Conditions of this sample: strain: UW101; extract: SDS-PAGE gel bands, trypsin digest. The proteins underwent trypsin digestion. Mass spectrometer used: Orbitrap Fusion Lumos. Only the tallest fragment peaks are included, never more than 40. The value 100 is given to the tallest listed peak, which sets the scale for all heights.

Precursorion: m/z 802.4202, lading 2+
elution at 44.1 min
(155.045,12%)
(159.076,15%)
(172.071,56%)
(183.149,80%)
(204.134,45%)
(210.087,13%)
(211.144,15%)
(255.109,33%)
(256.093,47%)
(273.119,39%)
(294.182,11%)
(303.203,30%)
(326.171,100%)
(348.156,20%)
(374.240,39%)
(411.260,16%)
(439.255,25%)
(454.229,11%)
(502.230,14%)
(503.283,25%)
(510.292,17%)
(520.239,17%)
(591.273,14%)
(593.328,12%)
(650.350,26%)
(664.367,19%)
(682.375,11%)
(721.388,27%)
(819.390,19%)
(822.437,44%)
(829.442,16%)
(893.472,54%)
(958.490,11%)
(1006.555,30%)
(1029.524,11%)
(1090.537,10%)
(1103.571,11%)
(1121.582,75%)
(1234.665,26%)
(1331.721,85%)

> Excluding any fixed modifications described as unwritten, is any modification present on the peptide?
No modification to report.

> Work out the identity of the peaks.
y_2 +GK (204.13) | y_3 +V (303.20) | y_4 +A (374.24) | y_5 +E (503.28) | y_6 +F (650.35) | y_7 +A (721.39) | y_8 +T (822.44) | y_9 +A (893.47) | y_10 +L (1006.56) | y_11 +D (1121.58) | y_12 +I (1234.67) | y_13 +P (1331.72) | b_2 +NG (172.07) | b_3 +T (273.12) | y_11-H2O (1103.57) | b_2-NH3 (155.05) | b_3-H2O (255.11) | b_3-NH3 (256.09) | GT internal (159.08) | PI-CO internal (183.15) | PI internal (211.14) | PID internal (326.17) | AFE internal (348.16) | PIDL internal (439.26) | PIDLA internal (510.29)

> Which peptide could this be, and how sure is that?
NGTPIDLATAFEAVGK (very strong)

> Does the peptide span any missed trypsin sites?
Missed sites: 0.

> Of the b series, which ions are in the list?
b2 and b3.